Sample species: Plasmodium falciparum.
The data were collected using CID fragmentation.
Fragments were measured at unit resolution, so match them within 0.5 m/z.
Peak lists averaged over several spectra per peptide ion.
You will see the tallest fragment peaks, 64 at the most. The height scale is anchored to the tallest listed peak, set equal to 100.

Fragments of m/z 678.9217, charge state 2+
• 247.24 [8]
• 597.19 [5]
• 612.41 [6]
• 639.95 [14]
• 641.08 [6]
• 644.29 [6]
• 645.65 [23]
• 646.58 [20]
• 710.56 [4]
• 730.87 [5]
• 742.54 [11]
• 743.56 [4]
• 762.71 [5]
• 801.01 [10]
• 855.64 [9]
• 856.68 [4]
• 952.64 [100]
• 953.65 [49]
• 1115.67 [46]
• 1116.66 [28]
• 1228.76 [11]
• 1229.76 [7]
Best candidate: KIYPLQNVLIR
ID confidence: confident
Modified residues: none; Formula: C64H109N17O15; Source protein: Small ribosomal subunit protein eS1 (RPS3A, O97313); Position in protein: 203-213; Order taken from the database: Q6-R11
Assigned peaks: 742.54 is y6, 855.64 is y7, 856.68 is y7 13C, 952.64 is y8, 953.65 is y8 13C, 1115.67 is y9, 1116.66 is y9 13C, 1228.76 is y10, 1229.76 is y10 13C